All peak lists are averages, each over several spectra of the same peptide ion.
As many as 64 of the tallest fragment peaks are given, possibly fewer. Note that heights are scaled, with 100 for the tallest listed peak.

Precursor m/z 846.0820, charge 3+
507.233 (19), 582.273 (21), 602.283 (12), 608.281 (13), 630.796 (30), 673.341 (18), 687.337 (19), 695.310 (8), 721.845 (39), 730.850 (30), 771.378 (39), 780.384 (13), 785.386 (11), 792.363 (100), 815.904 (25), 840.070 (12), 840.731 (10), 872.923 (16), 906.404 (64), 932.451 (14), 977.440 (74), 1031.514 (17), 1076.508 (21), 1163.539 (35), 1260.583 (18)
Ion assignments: 507.233: y5, 608.281: y6 +T, 695.310: y7 +S, 792.363: y8 +P, 906.404: y9 +N, 977.440: y10 +A, 1076.508: y11 +V, 1163.539: y12 +S, 582.273: y12^2, 785.386: b7, 932.451: b8 +F, 1031.514: b9 +V, 602.283: b11^2 +DG, 1260.583: b12 +G, 630.796: b12^2, 687.337: b13^2 +I, 730.850: b14^2 +S, 780.384: b15^2 +V, 815.904: b16^2 +A, 872.923: b17^2 +N, 721.845: b14-H2O^2, 771.378: b15-H2O^2, 840.070: p-H2O^3
Ranking:
1. YISGHNLFVDGGISVANPSTGTSKD	firm
Molecular formula: C110H170N30O39
Cleavages seen: 13 of 24
Residues the ladder does not order: Y1-L7, D10-G11, G21-D25

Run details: Sample organism: Zea mays. The fragmentation method was CID.